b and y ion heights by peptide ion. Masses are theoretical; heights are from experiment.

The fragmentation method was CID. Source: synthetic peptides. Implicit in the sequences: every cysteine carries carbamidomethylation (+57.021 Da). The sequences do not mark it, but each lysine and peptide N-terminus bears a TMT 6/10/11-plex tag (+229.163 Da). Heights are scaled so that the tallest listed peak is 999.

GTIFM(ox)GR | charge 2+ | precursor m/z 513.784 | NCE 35
175.1190  128 <y1>
232.1404  149 <y2>
287.1917  96 <b1>
379.1758  32 <y3>
388.2393  170 <b2>
501.3234  542 <b3>
526.2442  85 <y4>
639.3283  96 <y5>
648.3918  999 <b4>
740.3760  85 <y6>
795.4272  414 <b5>
852.4487  266 <b6>

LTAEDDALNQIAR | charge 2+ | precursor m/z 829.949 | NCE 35
343.2543  150 <b1>
359.2401  10 <y3>
444.3019  120 <b2>
487.2987  40 <y4>
515.3391  90 <b3>
601.3416  60 <y5>
644.3817  160 <b4>
714.4257  50 <y6>
759.4086  529 <b5>
785.4628  999 <y7>
874.4355  769 <b6>
900.4897  569 <y8>
945.4727  220 <b7>
1015.5167  170 <y9>
1058.5568  150 <b8>
1144.5593  120 <y10>
1172.5996  80 <b9>
1215.5964  170 <y11>
1300.6582  70 <b10>
1316.6440  370 <y12>
1413.7423  40 <b11>
1484.7794  80 <b12>

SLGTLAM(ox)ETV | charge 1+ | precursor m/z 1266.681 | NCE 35
430.2863  120 <b2>
487.3078  120 <b3>
495.2119  10 <y4>
588.3555  350 <b4>
701.4395  719 <b5>
772.4766  999 <b6>
837.4022  50 <y8>
919.5120  360 <b7>
950.4863  80 <y9>
1048.5546  879 <b8>
1149.6023  769 <b9>

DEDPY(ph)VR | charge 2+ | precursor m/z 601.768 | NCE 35
175.1190  20 <y1>
345.1971  60 <b1>
474.2397  60 <b2>
517.2170  30 <y3>
589.2667  939 <b3>
614.2698  999 <y4>
686.3195  10 <b4>
729.2968  30 <y5>
858.3394  10 <y6>
929.3491  30 <b5>
1028.4175  40 <b6>

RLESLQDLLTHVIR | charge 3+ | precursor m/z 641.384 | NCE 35
262.6688  20 <y4^2+>
288.2030  20 <y2>
313.1927  20 <y5^2+>
314.7026  40 <b3^2+>
358.2186  20 <b4^2+>
369.7347  20 <y6^2+>
386.2713  10 <b1>
387.2714  40 <y3>
414.7607  20 <b5^2+>
426.2767  10 <y7^2+>
478.7899  110 <b6^2+>
483.7902  20 <y8^2+>
524.3303  100 <y4>
536.3034  999 <b7^2+>
592.8455  260 <b8^2+>
625.3780  240 <y5>
628.3979  20 <b3>
649.3875  40 <b9^2+>
699.9113  60 <b10^2+>
738.4621  130 <y6>
768.4408  90 <b11^2+>
768.9409  20 <y13^2+>
817.9750  100 <b12^2+>
828.5141  20 <b5>
851.5461  260 <y7>
874.5170  80 <b13^2+>
956.5726  20 <b6>
966.5731  60 <y8>
1071.5996  30 <b7>
1094.6317  20 <y9>
1184.6836  20 <b8>
1294.7478  10 <y11>
1297.7677  10 <b9>

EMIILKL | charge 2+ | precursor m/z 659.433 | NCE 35
358.2676  20 <y4^2+>
359.2128  270 <b1>
480.3299  20 <y6^2+>
489.3598  310 <y2>
490.2533  410 <b2>
593.8853  999 <b6^2+>
602.4438  769 <y3>
603.3373  749 <b3>
715.5280  460 <y4>
716.4214  470 <b4>
828.6120  290 <y5>
829.5055  330 <b5>
959.6525  340 <y6>

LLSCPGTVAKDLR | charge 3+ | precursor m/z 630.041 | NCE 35
288.2030  220 <y2>
343.2543  20 <b1>
456.3383  20 <b2>
543.3704  10 <b3>
544.8349  10 <y8^2+>
593.3613  20 <y9^2+>
703.4010  40 <b4>
716.8926  20 <y11^2+>
743.4468  30 <b10^2+>
773.4346  40 <y12^2+>
800.9603  999 <b11^2+>
831.5250  10 <y5>
857.4752  30 <b6>

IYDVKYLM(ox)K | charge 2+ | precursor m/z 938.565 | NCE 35
343.2543  130 <b1>
376.2757  160 <y1>
506.3176  110 <b2>
523.3112  90 <y2>
539.3391  30 <b5^2+>
578.8619  30 <y5^2+>
620.8707  70 <b6^2+>
621.3445  999 <b3>
628.3961  649 <y6^2+>
636.3952  50 <y3>
677.4128  100 <b7^2+>
685.9095  80 <y7^2+>
720.4130  160 <b4>
750.9305  110 <b8^2+>
767.4412  120 <y8^2+>
799.4586  140 <y4>
1077.6709  220 <b5>
1156.7164  120 <y5>
1240.7341  160 <b6>
1255.7848  480 <y6>
1353.8182  250 <b7>
1370.8118  90 <y7>
1500.8536  120 <b8>
1533.8751  130 <y8>

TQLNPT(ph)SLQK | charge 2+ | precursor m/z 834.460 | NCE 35
331.2179  60 <b1>
376.2757  180 <y1>
443.2358  20 <y5^2+>
459.2765  160 <b2>
504.3343  140 <y2>
572.3605  270 <b3>
617.4184  100 <y3>
669.3550  60 <y9^2+>
686.4034  999 <b4>
704.4504  889 <y4>
783.4562  50 <b5>
885.4644  230 <y5>
964.4702  50 <b6>
982.5172  270 <y6>
1096.5601  90 <y7>
1164.5863  40 <b8>
1209.6442  40 <y8>
1292.6449  80 <b9>

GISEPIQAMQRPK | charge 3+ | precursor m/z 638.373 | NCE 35
188.6415  10 <y1^2+>
237.1679  30 <y2^2+>
287.1917  130 <b1>
315.2184  30 <y3^2+>
376.2757  160 <y1>
379.2477  20 <y4^2+>
400.2757  210 <b2>
444.7680  30 <y5^2+>
473.3285  859 <y2>
480.2865  80 <y6^2+>
487.3078  150 <b3>
544.3158  120 <y7^2+>
600.8578  50 <y8^2+>
616.3503  959 <b4>
649.3842  999 <y9^2+>
713.4031  150 <b5>
720.8951  350 <b11^2+>
757.4882  589 <y4>
769.4216  90 <b12^2+>
813.9636  150 <y12^2+>
826.4872  280 <b6>
888.5287  90 <y5>
954.5458  120 <b7>
959.5658  130 <y6>
1025.5829  110 <b8>
1087.6244  90 <y7>
1156.6234  60 <b9>
1200.7084  10 <y8>
1284.6819  30 <b10>
1297.7612  120 <y9>